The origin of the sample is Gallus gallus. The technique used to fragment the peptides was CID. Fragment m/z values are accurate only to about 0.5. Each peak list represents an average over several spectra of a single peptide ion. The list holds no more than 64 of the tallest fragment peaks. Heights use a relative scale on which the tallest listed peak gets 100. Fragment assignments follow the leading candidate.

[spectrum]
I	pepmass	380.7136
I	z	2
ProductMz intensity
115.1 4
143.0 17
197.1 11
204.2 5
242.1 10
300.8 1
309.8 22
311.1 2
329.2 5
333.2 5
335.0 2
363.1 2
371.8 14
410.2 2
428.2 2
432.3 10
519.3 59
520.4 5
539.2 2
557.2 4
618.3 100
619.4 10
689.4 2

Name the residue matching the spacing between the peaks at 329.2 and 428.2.
Gap of 99.0 observed, consistent with residue mass 99.1 for valine (V).

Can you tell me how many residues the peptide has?
8 amino acid residues.

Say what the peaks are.
204.2,y2 +GK
333.2,y3 +E
432.3,y4 +V
519.3,y5 +S
618.3,y6 +V
309.8,y6^2
689.4,y7 +A
143.0,b2 +AA
242.1,b3 +V
329.2,b4 +S
428.2,b5 +V
557.2,b6 +E
311.1,b4-18
410.2,b5-18
539.2,b6-18
115.1,a2
371.8,p-18^2
520.4,y5 13C
619.4,y6 13C

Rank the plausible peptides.
AAVSVEGK
Confidence: high, 99%